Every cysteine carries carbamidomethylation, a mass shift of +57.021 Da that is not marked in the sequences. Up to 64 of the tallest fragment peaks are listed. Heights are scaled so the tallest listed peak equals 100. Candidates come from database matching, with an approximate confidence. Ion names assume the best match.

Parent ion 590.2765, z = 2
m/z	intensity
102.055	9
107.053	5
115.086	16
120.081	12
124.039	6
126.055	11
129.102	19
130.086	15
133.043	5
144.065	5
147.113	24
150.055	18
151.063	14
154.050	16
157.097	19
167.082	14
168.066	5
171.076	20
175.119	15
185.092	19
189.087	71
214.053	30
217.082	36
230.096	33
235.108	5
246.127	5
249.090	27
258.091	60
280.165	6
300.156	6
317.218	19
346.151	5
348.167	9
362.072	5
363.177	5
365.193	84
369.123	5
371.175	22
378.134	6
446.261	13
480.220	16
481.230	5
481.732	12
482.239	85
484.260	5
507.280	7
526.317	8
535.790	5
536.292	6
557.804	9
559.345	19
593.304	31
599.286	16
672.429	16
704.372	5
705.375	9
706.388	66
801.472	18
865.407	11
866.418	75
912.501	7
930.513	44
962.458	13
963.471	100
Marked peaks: 175.119 -> y1, 365.193 -> y2, 480.220 -> y3, 593.304 -> y4, 706.388 -> y5, 866.418 -> y6, 963.471 -> y7, 482.239 -> y7++, 217.082 -> b2, 348.167 -> y2-NH3, 189.087 -> a2, 230.096 -> internal PC-CO, 258.091 -> internal PC, 371.175 -> internal PCL, 484.260 -> internal PCLL, 599.286 -> internal PCLLD, 102.055 -> imm E, 133.043 -> imm C(cam)
What it could be: {"SEPCLLDW[Trp->Kynurenin]R": "strong"}
Modified residues: oxidation to kynurenine on W8 | Chemical formula: C50H78N14O17S | Monoisotopic mass: 1178.5390 Da | Precursor error: -0.5 ppm | Matched intensity: 57% | Cleavages seen: 7 of 8 | Species: Mus musculus | Neutral mass: 1178.538 Da | Residues the ladder does not order: S1-E2

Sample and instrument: The sample was taken from Mus musculus. Sample conditions: material: blood plasma. Digestion of the proteins employed trypsin. The spectra were recorded with HCD fragmentation.